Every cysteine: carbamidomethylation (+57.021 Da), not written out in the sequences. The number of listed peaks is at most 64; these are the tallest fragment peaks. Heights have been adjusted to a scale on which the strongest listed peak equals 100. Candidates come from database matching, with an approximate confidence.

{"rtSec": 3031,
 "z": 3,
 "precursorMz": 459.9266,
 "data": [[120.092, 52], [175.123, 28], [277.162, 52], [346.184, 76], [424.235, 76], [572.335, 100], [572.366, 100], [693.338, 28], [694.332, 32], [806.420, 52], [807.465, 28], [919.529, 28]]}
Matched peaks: y1 +R at 175.123; y3 +NG at 346.184; y5 +LI at 572.366; b2 +(+26)-LH at 277.162; b3 +F at 424.235; b6 +PDG at 693.338; b7 +I at 806.420; b8 +L at 919.529
Peptide candidates:
1) (+26)-LHFPDGILINGR, 85%
Monoisotopic mass: 1376.7565 Da
Error: +1.1 ppm
Intensity explained: 67%
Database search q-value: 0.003
Neutral mass: 1376.758 Da

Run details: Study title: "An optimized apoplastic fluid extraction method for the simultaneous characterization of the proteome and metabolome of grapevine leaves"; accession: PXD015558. The sample was taken from Vitis vinifera. The proteins were cleaved with trypsin. The measurements were made on TripleTOF 6600.